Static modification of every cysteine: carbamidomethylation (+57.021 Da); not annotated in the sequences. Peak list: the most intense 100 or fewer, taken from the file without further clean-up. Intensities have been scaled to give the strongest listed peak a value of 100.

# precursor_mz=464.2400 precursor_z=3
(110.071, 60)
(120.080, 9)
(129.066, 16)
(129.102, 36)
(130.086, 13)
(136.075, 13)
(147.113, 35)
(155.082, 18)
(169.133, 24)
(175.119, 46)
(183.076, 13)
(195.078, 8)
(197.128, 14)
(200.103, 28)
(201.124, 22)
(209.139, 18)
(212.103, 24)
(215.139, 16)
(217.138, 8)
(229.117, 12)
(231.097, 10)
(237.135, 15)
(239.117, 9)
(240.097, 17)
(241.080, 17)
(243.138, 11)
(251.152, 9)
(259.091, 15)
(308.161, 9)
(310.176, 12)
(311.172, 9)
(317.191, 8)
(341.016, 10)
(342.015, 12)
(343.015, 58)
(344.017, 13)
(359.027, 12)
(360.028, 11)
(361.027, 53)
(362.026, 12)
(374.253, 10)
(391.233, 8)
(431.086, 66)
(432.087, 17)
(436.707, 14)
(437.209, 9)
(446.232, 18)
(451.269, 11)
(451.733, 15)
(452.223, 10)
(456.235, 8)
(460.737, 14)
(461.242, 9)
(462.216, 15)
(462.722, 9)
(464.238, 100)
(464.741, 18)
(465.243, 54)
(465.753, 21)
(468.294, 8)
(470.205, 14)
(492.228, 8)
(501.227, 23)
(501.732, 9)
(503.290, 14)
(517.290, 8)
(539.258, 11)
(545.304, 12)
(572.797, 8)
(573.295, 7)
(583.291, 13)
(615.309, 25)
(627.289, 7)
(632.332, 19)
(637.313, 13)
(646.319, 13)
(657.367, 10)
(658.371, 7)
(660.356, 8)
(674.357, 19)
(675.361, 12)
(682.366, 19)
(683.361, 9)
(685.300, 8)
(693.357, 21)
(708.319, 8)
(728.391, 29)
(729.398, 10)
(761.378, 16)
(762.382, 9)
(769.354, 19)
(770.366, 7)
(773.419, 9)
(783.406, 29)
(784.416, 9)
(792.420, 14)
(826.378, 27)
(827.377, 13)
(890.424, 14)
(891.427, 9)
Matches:
#1 VEELHTHVEAAR (99%)
Chemical formula: C59H95N19O20 | Calculated monoisotopic mass: 1389.7001 Da | Mass error: -1.4 ppm | Intensity explained: 25% | From protein: Nuclear mitotic apparatus protein 1 (NUMA1, A0ABI0P0E9) | Residues: 651-662 | Taxon: Bos taurus | Order taken from the database: E3-L4
Fragment assignments: imm(H) at 110.071, y1 at 175.119, a2 at 201.124, b2 at 229.117, y3 at 317.191, internal-HVEA at 437.209, y4 at 446.232, y8-H2O++ at 451.733, y8-NH3++ at 452.223, y8++ at 460.737, y8++ M+1 at 461.242, precursor+++ at 464.238, y5 at 545.304, y10-H2O++ at 572.797, y10-H2O++ M+1 at 573.295, y11-H2O++ at 637.313, y11++ at 646.319, y6 at 682.366, y7 at 783.406, y7 M+1 at 784.416

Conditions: The sample analysed here came from Bos taurus. Sample conditions: strain: Holstein; material: rumen epithelium. The proteins underwent trypsin digestion. Acquired on Q Exactive HF with HCD.